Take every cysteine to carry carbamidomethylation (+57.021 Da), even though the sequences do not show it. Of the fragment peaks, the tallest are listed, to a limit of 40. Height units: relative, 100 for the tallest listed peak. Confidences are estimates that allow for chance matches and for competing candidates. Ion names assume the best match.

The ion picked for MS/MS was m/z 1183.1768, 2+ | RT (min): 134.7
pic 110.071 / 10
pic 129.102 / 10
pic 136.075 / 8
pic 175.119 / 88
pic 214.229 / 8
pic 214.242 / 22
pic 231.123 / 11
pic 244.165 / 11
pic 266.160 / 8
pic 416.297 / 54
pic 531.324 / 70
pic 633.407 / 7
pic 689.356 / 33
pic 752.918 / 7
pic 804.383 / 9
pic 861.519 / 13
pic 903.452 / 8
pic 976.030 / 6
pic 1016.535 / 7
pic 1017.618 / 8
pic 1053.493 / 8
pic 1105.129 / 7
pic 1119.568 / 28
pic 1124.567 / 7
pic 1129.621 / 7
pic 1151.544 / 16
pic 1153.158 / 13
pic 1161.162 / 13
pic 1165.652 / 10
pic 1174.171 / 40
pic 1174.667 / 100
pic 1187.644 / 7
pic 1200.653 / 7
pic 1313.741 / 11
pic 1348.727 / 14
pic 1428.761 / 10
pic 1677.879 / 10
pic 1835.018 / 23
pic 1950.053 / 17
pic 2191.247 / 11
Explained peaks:
mz,ion
175.12,y1 +R
416.30,y3 +LK
531.32,y4 +D
1348.73,y11
752.92,y12²⁺ +R
633.41,b6
861.52,b8 +VE
1017.62,b9 +R
1835.02,b16
1950.05,b17 +D
1174.17,p-H2O²⁺
1174.67,p-NH3²⁺
110.07,imm H
First choice: LVIHGLVERPLIFTMDDLKR
Probability: 90%
Competing matches: -
Modified residues: none
Share of listed intensity explained: 60%
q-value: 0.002
Residues whose order the peaks leave open: L1-L6, V7-E8, P10-D16, L18-K19

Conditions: Proteins were proteolysed with trypsin.